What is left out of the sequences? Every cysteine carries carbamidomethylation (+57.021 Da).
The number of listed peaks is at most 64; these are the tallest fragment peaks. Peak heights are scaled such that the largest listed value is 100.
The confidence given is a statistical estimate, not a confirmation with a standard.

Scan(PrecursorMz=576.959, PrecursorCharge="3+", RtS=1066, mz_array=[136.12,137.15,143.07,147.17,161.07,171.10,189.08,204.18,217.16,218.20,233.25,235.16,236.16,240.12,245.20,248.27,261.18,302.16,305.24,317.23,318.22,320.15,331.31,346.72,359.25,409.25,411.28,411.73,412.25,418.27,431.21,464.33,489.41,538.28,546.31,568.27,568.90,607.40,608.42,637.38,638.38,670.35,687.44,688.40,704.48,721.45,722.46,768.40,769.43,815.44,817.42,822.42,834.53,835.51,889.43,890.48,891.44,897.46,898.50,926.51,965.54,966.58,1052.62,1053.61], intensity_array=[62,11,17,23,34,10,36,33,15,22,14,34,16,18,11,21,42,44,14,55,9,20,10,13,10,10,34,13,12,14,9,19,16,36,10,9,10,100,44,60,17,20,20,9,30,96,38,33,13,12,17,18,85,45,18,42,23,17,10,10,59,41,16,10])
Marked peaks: 147.17 y(1); 218.20 y(2); 331.31 y(3); 418.27 y(4); 489.41 y(5); 245.20 y(5) 2+; 704.48 y(7); 409.25 b(4); 538.28 b(5); 637.38 b(6); 768.40 b(7); 897.46 b(8); 687.44 y(7)-NH3; 815.44 y(8)-NH3; 568.27 b(10)-H2O 2+; 638.38 b(6) 13C; 688.40 y(7)-NH3 13C; 769.43 b(7) 13C; 898.50 b(8) 13C
Candidate peptides:
1. SALHEVMEQQSASIAK | 99%
PTMs: none | Calculated mass: 1727.8512 Da | Matched intensity: 22% | Cleavages seen: 11 of 15 | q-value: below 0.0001 | Species: Nitrosopumilus maritimus | Residues the ladder does not order: S1-H4, Q10-S11

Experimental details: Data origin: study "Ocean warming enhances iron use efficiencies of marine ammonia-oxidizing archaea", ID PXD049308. In terms of species, the sample is from Nitrosopumilus maritimus SCM1. Sample conditions: strain: SCM1; material: whole cells; medium: trace metal clean medium with 1 mM ammonia. Enzyme used for proteolysis: trypsin. Which instrument? Orbitrap Fusion. The fragment scans are low resolution (about ±0.5 m/z).